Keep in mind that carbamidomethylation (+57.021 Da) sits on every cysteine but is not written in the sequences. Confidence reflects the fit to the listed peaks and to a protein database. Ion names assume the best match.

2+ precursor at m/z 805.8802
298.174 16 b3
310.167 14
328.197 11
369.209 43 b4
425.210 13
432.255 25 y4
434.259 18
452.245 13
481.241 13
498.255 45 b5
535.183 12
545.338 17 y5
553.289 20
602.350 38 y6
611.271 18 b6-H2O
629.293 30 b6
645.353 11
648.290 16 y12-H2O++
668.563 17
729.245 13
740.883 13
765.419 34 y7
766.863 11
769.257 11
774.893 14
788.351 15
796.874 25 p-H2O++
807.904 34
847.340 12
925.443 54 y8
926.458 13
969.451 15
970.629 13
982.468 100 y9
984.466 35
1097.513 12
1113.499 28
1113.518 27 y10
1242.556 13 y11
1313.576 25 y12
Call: PSLAEMGCYGLGVTR, 0.99
Chemical formula: C68H111N19O22S2 | Monoisotopic mass: 1609.7592 Da | Explained intensity: 58%

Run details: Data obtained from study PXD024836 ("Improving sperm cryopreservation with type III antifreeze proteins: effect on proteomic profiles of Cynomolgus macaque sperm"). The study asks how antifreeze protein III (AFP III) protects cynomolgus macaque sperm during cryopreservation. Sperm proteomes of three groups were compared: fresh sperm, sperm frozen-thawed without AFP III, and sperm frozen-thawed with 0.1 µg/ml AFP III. Protein digestion was performed with trypsin. Measurements were performed with timsTOF Pro as the instrument.